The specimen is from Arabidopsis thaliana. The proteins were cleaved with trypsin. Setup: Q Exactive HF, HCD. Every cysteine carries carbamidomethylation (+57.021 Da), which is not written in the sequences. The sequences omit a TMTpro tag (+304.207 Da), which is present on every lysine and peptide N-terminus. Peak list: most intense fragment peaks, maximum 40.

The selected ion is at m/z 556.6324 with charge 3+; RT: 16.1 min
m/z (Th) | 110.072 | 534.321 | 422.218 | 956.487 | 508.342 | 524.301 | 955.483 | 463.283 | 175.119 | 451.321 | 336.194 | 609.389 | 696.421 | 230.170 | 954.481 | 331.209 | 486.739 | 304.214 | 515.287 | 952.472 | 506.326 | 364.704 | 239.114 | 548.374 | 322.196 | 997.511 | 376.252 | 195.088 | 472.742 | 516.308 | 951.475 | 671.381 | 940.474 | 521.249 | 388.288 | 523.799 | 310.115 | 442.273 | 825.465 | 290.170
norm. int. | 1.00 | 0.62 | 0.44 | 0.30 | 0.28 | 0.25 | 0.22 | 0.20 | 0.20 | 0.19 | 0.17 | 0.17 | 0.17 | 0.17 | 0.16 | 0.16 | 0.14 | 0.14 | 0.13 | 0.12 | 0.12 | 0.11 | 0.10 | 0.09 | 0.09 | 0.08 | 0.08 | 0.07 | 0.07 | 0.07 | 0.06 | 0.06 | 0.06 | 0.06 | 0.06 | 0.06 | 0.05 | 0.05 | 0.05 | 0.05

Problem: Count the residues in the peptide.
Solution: 11 residues long.

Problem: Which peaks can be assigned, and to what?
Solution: 110.072 -> immonium H | 195.088 -> int(HG) | 310.115 -> int(HGD) | 336.194 -> b4^2 | 364.704 -> b5^2 | 376.252 -> b1 | 422.218 -> b6^2 | 451.321 -> y1 | 463.283 -> b2 | 486.739 -> b7^2 | 506.326 -> a3 | 508.342 -> y2 | 516.308 -> b3-H2O | 521.249 -> b8-H2O^2 | 534.321 -> b3 | 609.389 -> y3 | 671.381 -> b4 | 696.421 -> y4 | 825.465 -> y5 | 997.511 -> y7

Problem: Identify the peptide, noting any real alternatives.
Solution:
  ASAHGDESTGK	99%

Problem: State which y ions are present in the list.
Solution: y1, y2, y3, y4, y5 and y7.